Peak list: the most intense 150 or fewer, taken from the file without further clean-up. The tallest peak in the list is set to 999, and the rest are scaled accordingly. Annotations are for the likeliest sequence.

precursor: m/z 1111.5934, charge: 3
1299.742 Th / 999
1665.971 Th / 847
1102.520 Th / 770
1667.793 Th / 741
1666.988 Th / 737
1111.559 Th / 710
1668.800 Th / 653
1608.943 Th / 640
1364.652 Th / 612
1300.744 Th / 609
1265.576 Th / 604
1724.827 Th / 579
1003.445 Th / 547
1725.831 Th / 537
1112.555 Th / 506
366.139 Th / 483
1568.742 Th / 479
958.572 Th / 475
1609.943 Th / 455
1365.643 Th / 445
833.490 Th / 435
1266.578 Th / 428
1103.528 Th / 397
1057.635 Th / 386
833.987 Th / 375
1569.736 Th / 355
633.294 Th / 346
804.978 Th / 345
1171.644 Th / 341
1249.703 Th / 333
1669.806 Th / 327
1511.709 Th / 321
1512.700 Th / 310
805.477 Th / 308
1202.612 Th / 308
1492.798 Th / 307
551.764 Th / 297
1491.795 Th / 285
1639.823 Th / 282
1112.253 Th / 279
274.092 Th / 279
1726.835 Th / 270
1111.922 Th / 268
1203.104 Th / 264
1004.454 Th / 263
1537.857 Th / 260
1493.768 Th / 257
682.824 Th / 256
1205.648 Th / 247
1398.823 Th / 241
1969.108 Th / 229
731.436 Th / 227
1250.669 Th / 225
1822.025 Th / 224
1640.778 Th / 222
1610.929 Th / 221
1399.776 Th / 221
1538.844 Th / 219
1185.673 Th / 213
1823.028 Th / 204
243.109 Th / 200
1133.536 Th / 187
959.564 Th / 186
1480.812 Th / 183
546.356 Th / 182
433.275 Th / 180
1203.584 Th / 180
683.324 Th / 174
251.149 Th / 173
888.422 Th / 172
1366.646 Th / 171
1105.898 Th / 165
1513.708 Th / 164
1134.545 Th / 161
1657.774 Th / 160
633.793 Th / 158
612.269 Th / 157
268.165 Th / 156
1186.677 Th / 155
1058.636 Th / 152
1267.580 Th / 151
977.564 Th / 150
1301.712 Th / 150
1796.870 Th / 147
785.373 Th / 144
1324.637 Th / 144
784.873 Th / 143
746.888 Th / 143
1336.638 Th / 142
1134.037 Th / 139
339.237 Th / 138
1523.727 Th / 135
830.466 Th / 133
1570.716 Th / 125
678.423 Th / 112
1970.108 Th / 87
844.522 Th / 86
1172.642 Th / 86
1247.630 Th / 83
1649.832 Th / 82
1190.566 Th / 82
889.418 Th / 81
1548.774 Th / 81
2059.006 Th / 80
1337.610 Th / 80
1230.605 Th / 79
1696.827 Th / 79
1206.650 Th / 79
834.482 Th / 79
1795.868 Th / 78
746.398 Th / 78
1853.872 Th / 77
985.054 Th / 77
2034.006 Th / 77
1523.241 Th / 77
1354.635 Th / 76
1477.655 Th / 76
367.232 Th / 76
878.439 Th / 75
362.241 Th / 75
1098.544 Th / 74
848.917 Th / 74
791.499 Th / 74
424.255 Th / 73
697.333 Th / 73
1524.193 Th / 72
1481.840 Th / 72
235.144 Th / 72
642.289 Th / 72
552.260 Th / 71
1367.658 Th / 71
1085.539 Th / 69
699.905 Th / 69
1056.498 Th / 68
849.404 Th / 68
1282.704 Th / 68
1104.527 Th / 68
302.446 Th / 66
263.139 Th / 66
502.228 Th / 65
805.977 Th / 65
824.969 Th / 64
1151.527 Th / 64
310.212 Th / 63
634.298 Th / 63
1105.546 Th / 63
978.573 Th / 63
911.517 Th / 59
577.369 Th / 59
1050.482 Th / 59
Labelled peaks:
362.241	y3 +SKK
433.275	y4 +A
546.356	y5 +L
731.436	y7 +NA
844.522	y8 +I
958.572	y9 +N
1057.635	y10 +V
1185.673	y11 +Q
1299.742	y12 +N
1398.823	y13 +V
699.905	y13^2
1608.943	y15 +PL
804.978	y15^2
1665.971	y16 +G
833.490	y16^2
1822.025	y18 +GV
911.517	y18^2
1969.108	y19 +F
985.054	y19^2
612.269	b5
888.422	b7 +YL
1003.445	b8 +D
502.228	b8^2
1102.520	b9 +V
551.764	b9^2
1265.576	b10 +Y
633.294	b10^2
1364.652	b11 +V
682.824	b11^2
1511.709	b12 +F
1568.742	b13 +G
784.873	b13^2
1667.793	b14 +V
1724.827	b15 +G
2034.006	b18 +PLV
1282.704	y12-NH3
824.969	y16-NH3^2
1696.827	a15
1105.898	precursor-NH3^3
235.144	internal-VY-CO
243.109	internal-NQ
263.139	internal-VY
268.165	internal-GPL
310.212	internal-PLV
367.232	internal-VGPL
424.255	internal-PLVN
633.793	b10^2 13C
634.298	b10^2 13C2
683.324	b11^2 13C
785.373	b13^2 13C
805.477	y15^2 13C
805.977	y15^2 13C2
833.987	y16^2 13C
834.482	y16^2 13C2
889.418	b7 13C
1004.454	b8 13C
1058.636	y10 13C
1103.528	b9 13C
1104.527	b9 13C2
1186.677	y11 13C
1266.578	b10 13C
1267.580	b10 13C2
1300.744	y12 13C
1512.700	b12 13C
1513.708	b12 13C2
1569.736	b13 13C
1609.943	y15 13C
1666.988	y16 13C
1668.800	b14 13C
1669.806	b14 13C2
1725.831	b15 13C
1726.835	b15 13C2
1823.028	y18 13C
1970.108	y19 13C
Suggested sequence: NPREDYLDVYVFGVGPLVNQVNINALASKK
Estimated confidence: 99%
Not ruled out: n/a
Modified residues: none | Molecular formula: C151H238N40O45 | Share of listed intensity explained: 63% | Cleavages seen: 20 of 29 | Taxon: Homo sapiens | Observed mass: 3331.758 Da | Residues whose order the peaks leave open: N1-D5, Y6-L7, P16-L17, N24-A25, S28-K30

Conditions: Sampled organism(s): Homo sapiens. Conditions of this sample: material: depleted plasma; time: baseline; treatment: none (pre-treatment); clinical group: axial spondyloarthritis, responder. Proteins were proteolysed with trypsin. Mass spectrometer used: Q Exactive HF.